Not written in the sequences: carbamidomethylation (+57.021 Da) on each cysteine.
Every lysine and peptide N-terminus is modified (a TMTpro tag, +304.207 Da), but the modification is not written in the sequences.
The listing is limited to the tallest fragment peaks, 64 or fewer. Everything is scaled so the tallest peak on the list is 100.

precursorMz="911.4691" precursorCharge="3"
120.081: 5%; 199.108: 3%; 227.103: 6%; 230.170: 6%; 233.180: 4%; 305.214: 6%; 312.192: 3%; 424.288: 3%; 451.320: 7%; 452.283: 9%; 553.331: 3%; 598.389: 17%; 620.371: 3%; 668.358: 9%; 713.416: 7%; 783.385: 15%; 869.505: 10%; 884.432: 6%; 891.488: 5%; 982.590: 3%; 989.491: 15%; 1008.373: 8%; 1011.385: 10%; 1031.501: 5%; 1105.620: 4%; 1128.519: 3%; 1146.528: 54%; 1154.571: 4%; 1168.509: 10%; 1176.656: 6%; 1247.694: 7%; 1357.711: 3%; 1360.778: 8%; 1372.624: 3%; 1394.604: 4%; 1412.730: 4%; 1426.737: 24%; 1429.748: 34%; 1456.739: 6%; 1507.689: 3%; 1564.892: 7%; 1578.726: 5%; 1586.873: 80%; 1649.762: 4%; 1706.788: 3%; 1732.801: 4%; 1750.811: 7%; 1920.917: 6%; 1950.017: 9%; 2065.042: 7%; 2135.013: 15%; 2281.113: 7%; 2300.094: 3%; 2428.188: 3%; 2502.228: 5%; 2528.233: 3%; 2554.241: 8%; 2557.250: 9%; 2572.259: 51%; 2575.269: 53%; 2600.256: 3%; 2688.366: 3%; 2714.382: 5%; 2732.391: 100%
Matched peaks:
| m/z | ion |
|---|---|
| 120.081 | imm F |
| 305.214 | whole tag |
| 424.288 | a1 |
| 451.320 | y1 |
| 452.283 | b1 |
| 553.331 | b2 |
| 598.389 | y2 |
| 668.358 | b3 |
| 713.416 | y3 |
| 783.385 | b4 |
| 869.505 | y5 |
| 884.432 | b5 |
| 982.590 | y6 |
| 1031.501 | b6 |
| 1128.519 | b7-H2O |
| 1146.528 | b7 |
| 1394.604 | b9 |
| 1507.689 | b10 |
| 1578.726 | b11 |
| 1586.873 | y12 |
| 1649.762 | b12 |
| 1732.801 | b13-H2O |
| 1750.811 | b13 |
| 1920.917 | b15 |
| 1950.017 | y15 |
| 2065.042 | y16 |
| 2135.013 | b17 |
| 2281.113 | y18 |
| 2732.391 | precursor |
ID: FTDDTFDPELAATIGVDFK and a sodium ion in place of a proton (+21.982 Da), position not fixed by the fragments
ID confidence: good
Other possibilities: n/a
Protein's organism: Rattus norvegicus | Measured neutral mass: 2731.385 Da

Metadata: Material from Rattus norvegicus was analysed. The digest was prepared with trypsin. Instrument | Q Exactive HF.